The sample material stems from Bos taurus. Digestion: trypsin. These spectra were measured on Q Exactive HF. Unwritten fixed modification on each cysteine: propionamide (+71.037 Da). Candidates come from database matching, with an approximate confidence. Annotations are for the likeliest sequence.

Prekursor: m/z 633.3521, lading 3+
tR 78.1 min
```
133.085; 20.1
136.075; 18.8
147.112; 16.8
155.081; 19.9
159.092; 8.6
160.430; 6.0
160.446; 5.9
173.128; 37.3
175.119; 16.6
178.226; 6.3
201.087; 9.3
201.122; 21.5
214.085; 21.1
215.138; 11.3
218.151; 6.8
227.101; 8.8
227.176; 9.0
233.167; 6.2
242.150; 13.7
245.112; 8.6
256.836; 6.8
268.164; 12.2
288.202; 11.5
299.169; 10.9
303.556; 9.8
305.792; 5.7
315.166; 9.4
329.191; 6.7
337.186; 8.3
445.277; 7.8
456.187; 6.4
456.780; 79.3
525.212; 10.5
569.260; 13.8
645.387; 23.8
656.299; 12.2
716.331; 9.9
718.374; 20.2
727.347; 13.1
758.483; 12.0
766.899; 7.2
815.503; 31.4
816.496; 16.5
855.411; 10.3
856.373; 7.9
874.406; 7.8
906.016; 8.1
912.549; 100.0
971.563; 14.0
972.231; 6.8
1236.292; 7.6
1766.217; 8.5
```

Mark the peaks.
147.11 y1+, 218.15 y2+, 445.28 y4+, 645.39 y6+, 758.48 y7+, 815.50 y8+, 912.55 y9+, 456.78 y9++, 906.02 y18++, 201.12 b2+, 656.30 b7-NH3+, 727.35 b8-NH3+, 855.41 b9-H2O+, 856.37 b9-NH3+, 173.13 a2+, 155.08 internal-PG, 201.09 internal-AE, 242.15 internal-GLA, 268.16 internal-IPG, 315.17 internal-SIN

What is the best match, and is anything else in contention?
#1 SIMNGGLAEIPGLSINLAK (0.99)

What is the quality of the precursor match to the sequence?
Taking 633.3520 as the calculated m/z, the error equals +0.1 ppm.

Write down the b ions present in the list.
b2.